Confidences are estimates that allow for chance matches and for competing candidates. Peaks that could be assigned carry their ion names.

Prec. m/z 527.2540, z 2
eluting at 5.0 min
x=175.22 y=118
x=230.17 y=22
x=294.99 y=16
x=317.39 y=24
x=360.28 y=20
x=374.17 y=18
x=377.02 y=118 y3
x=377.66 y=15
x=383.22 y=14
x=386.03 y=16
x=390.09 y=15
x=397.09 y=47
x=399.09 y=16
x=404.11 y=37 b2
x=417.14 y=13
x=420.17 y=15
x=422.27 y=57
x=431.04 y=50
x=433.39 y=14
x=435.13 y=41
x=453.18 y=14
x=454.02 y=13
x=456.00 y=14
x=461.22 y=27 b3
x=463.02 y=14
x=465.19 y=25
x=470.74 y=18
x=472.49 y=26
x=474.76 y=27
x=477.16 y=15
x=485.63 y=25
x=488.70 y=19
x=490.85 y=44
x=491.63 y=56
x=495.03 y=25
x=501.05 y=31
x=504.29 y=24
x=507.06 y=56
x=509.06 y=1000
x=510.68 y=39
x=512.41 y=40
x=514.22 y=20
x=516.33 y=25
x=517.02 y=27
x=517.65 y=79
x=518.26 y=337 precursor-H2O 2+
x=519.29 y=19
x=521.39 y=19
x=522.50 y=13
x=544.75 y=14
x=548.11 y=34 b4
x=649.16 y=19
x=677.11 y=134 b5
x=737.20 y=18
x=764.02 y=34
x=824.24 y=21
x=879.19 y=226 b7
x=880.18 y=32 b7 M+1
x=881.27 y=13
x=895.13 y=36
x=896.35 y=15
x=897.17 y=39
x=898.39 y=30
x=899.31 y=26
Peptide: [TMT6plex]-SSGSESDR
Posterior probability: 95%
Molecular formula: C37[13C]4H69N12[15N]O19; Theoretical neutral mass: 1052.4937 Da; Error: -0.3 ppm; Share of listed intensity explained: 27%; Cleavages seen: 5 of 7; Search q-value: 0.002; Source protein: Adenomatous polyposis coli protein (Apc, B2RUG9); Precursor neutral mass: 1052.493 Da; Order not shown by the fragments: S1-S2, S6-D7

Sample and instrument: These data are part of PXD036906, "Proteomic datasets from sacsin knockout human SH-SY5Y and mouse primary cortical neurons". Derived from Mus musculus. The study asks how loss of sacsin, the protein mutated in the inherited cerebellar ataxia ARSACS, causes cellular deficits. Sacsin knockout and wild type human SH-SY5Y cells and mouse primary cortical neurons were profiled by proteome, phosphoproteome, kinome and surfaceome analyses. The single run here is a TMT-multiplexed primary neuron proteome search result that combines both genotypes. Digestion: trypsin. Fragmentation method: CID. Fragment masses are of low resolution, good to about 0.5 m/z.